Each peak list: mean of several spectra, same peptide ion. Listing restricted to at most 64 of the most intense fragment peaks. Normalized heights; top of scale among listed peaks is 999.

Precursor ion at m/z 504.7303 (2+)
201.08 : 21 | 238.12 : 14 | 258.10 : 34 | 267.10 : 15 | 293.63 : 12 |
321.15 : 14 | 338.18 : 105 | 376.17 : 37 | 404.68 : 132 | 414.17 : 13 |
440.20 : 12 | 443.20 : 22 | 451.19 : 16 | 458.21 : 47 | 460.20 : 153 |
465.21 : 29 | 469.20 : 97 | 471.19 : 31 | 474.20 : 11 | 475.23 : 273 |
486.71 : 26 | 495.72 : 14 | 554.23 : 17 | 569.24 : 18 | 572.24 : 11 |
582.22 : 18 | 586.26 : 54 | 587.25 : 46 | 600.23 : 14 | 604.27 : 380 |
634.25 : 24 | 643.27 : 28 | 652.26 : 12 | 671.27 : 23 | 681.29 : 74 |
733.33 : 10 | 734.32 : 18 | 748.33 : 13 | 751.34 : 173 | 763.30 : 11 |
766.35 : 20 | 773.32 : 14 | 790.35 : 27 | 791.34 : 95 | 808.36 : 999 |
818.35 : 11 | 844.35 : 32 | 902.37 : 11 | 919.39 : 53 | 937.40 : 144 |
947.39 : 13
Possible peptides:
1. AEGFEHYR: 99%
Elemental formula: C45H61N13O14; Matched intensity: 87%; Order taken from the database: Y7-R8
Peak labels:
201.08	b2+
258.10	b3+
267.10	int EH
293.63	y4-H2O++
321.15	y2-NH3+
338.18	y2+
376.17	y5++
404.68	y6++
414.17	int FEH
458.21	y3-NH3+
460.20	y7-H2O++
469.20	y7++
471.19	int GFEH
475.23	y3+
495.72	parent-H2O++
586.26	y4-H2O+
587.25	y4-NH3+
604.27	y4+
643.27	a6+
671.27	b6+
733.33	y5-H2O+
734.32	y5-NH3+
751.34	y5+
790.35	y6-H2O+
791.34	y6-NH3+
808.36	y6+
919.39	y7-H2O+
937.40	y7+

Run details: Species of origin: Zea mays. Fragmented by CID.